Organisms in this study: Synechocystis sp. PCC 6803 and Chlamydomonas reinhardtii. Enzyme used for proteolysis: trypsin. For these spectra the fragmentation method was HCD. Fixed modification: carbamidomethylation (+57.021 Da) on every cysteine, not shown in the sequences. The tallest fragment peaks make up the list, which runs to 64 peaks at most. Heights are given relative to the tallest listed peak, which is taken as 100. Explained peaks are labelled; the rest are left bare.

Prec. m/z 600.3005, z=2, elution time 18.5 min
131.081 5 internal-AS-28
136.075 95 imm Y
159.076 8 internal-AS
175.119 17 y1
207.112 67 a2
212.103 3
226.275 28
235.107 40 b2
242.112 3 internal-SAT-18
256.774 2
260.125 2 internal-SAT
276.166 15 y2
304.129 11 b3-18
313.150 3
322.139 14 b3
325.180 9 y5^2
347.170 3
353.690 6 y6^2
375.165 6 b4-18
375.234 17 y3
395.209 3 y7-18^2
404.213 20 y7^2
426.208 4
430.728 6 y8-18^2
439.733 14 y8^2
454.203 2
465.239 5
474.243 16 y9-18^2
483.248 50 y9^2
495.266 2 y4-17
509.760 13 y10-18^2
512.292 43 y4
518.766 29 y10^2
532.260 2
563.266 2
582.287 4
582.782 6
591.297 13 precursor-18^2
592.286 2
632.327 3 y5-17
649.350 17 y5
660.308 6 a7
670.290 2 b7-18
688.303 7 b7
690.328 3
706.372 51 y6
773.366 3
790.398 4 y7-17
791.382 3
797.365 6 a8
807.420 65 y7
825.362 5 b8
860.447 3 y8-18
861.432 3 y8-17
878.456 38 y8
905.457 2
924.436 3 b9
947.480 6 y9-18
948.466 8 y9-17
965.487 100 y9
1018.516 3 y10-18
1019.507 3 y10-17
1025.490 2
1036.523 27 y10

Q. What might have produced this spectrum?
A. YASATGHHVTR
Estimated confidence: confident, 99%

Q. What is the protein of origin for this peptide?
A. isoleucine--tRNA ligase (CHLRE_16g651750v5, A8J9F3, Chlamydomonas reinhardtii), residues 74 to 84; number of other genes with the same peptide: 1.

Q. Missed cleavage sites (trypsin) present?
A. None.